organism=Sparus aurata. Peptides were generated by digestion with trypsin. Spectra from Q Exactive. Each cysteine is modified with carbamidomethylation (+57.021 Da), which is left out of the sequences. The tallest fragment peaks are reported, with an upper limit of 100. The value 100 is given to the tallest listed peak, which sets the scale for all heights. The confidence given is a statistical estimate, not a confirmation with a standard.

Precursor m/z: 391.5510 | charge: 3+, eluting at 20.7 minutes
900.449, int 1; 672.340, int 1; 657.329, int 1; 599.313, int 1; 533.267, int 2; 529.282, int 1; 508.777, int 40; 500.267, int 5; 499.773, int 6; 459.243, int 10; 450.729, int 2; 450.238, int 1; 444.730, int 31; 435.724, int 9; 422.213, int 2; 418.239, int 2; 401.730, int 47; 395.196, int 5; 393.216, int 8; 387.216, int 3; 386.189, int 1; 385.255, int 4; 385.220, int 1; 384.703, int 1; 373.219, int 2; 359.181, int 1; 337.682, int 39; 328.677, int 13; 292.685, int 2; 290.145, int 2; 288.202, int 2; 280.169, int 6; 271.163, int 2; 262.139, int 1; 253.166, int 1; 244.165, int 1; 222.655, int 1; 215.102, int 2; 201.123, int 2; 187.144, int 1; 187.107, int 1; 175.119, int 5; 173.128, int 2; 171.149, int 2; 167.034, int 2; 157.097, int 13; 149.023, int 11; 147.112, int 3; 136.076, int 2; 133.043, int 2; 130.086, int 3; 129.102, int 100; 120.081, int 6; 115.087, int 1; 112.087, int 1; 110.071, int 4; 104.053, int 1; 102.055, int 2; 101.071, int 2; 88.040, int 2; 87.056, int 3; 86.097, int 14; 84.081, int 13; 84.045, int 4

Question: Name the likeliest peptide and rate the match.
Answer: {"GVVDIRDRDK": "99%"}

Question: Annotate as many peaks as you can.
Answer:
84.081,imm(K-NH3)
86.097,imm(L/I)
88.040,imm(D)
112.087,imm(R-NH3)
129.102,a2
130.086,y1-NH3
147.112,y1
157.097,b2
187.107,int(VD-CO)
215.102,int(VD)
262.139,y2
385.220,int(DIR)
393.216,y6-NH3 2+
401.730,y6 2+
418.239,y3
450.238,y7-H2O 2+
450.729,y7-NH3 2+
459.243,y7 2+
499.773,y8-H2O 2+
500.267,y8-NH3 2+
508.777,y8 2+
533.267,y4
672.340,y5-NH3
900.449,y7-NH3